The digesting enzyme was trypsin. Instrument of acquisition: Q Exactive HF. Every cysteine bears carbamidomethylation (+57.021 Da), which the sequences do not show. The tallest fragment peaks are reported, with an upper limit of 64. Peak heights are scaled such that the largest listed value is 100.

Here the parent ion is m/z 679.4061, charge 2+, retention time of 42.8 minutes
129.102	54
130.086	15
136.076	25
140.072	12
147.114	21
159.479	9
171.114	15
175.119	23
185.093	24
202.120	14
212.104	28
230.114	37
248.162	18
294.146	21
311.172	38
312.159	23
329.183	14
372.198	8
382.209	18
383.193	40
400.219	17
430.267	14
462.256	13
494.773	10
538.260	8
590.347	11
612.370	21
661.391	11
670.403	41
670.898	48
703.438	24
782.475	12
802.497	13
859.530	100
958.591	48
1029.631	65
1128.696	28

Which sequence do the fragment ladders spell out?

The precursor has m/z 679.4061 and charge 2+, which gives a neutral mass of 1356.798 Da.

y fragments, read from the C-terminus, starting with one water and one proton (19.018):
y1 147.114: +128.096 = K
y2 248.162: +101.048 = T
y4 462.256: +214.094 = maybe D + V; order not shown
y5 590.347: +128.091 = K
y6 703.438: +113.091 = L/I
y7 802.497: +99.059 = V
y8 859.530: +57.033 = G
y9 958.591: +99.061 = V
y10 1029.631: +71.040 = A
y11 1128.696: +99.065 = V
Going from the last y ion to the whole peptide (MH+): 229.11 = maybe Q + T; order not shown

b series, N-terminal end first, starting from the mass of a proton (1.007):
b2 230.114: +229.107 = maybe Q + T; order not shown
b3 329.183: +99.069 = V
b4 400.219: +71.036 = A

Partial sequence: {229.107}VAVGVLK{214.094}TK. L stands for leucine or isoleucine, which have the same mass.

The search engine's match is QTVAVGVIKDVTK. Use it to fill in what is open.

The gap of 229.107 is QT, calculated 229.106.
The gap of 214.094 is DV, calculated 214.095.
Whole peptide: calculated 1356.798 Da, measured 1356.798.

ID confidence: very high, 99%
Peaks accounted for: y1-H2O = 129.102; y1-NH3 = 130.086; y1 = 147.114; internal VA = 171.114; a2 = 202.120; b2-H2O = 212.104; b2 = 230.114; y2 = 248.162; b3-H2O = 311.172; b3-NH3 = 312.159; b3 = 329.183; b4-H2O = 382.209; b4-NH3 = 383.193; b4 = 400.219; y8^2 = 430.267; y4 = 462.256; y5 = 590.347; prec-H2O^2 = 670.403; prec-NH3^2 = 670.898; y6 = 703.438; y7 = 802.497; y8 = 859.530; y9 = 958.591; y10 = 1029.631; y11 = 1128.696